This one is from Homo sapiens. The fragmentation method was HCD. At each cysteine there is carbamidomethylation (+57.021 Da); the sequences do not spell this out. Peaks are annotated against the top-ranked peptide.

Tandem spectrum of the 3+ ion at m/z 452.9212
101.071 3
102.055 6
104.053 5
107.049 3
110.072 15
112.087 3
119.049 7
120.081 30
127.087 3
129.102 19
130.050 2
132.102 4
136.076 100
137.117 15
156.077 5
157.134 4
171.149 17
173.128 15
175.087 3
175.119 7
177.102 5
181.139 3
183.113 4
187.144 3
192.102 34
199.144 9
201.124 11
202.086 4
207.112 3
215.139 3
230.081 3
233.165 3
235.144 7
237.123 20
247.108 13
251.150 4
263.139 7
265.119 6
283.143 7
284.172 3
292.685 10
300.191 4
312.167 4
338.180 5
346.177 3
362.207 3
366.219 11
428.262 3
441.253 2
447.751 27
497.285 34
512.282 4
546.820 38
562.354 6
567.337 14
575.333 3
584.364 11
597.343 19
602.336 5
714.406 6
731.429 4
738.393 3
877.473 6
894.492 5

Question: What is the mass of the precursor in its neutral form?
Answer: 1355.742 Da, where the mass equals 3 times (m/z − 1.00728).

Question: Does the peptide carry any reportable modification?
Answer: None.

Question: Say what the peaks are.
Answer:
- 136.08: Imm-Y
- 546.82: y9++
- 497.29: y8++
- 120.08: Imm-F
- 447.75: y7++
- 237.12: a2
- 597.34: y10++
- 171.15: VV-CO internal
- 173.13: TV-CO internal
- 567.34: y5-NH3
- 247.11: b2-H2O
- 366.22: y6++
- 201.12: TV internal
- 584.36: y5
- 292.69: y5++
- 199.14: VV internal
- 175.12: y1
- 235.14: VY-CO internal
- 263.14: VY internal
- 265.12: b2
- 877.47: y7-NH3
- 714.41: y6-NH3
- 894.49: y7
- 300.19: TVV internal
- 731.43: y6
- 183.11: TV-H2O internal
- 112.09: Imm-R-NH3
- 346.18: b3-H2O
- 362.21: VVY internal
- 284.17: y5-NH3++

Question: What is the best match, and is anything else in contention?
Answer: YTVVYFPVRGR, probability 0.99

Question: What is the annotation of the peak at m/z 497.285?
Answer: Assignment for m/z 497.285: y8++, i.e. the last 8 residues (VYFPVRGR), charge 2+.

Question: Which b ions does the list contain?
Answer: b2.